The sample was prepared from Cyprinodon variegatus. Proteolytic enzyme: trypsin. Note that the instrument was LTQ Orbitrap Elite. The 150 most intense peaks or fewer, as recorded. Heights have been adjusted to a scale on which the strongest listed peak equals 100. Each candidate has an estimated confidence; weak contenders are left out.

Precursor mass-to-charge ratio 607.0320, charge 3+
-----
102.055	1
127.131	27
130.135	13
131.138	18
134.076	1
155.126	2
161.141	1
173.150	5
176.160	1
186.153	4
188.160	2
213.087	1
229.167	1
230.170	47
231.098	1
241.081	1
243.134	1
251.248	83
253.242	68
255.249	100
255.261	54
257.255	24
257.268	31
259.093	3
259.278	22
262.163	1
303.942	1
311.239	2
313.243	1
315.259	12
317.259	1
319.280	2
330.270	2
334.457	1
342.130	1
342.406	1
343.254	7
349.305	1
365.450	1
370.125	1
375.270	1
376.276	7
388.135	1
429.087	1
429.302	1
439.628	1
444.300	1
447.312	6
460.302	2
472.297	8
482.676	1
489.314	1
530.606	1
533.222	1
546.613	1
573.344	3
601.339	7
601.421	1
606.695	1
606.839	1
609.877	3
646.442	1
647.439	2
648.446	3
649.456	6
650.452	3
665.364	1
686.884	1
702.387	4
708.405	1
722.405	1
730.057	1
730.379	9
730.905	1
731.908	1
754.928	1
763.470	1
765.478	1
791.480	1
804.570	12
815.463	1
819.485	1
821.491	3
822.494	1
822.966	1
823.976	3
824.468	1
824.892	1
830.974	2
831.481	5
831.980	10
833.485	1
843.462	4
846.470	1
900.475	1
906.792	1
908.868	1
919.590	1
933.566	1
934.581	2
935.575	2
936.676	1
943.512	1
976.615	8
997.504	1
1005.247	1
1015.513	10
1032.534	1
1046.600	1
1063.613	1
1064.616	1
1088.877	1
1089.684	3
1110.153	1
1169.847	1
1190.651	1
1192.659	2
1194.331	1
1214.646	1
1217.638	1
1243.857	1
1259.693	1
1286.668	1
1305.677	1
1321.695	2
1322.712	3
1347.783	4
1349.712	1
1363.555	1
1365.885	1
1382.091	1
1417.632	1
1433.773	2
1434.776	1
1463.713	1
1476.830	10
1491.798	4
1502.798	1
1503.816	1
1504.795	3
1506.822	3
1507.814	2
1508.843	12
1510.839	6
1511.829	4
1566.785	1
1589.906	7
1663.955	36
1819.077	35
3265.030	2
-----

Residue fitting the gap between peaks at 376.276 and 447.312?
Observed 71.036, residue mass 71.037, matched to alanine (A).

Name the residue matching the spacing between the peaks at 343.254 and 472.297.
With a residue mass of 129.043, glutamate (E) matches the gap of 129.043.

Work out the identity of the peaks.
102.055 [Imm-E], 127.131 [reporter], 130.135 [reporter], 131.138 [reporter], 230.170 [whole tag], 315.259 [a1], 343.254 [b1], 376.276 [y1], 429.302 [y2-H2O], 444.300 [a2], 447.312 [y2], 460.302 [y4++], 472.297 [b2], 573.344 [a3], 601.339 [b3], 609.877 [y7++], 686.884 [b8++], 702.387 [a4], 722.405 [b9++], 730.379 [b4], 804.570 [y3], 843.462 [b5], 919.590 [y4], 976.615 [y5], 997.504 [b7-H2O], 1015.513 [b7], 1347.783 [y8], 1476.830 [y9], 1819.077 [parent]

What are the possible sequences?
[TMT6plex]-IEEELGDK[TMT6plex]AK[TMT6plex]
Probability correct: 99%
Lower-ranked matches: -

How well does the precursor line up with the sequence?
m/z calculated: 607.0308. Resulting error: +1.9 ppm.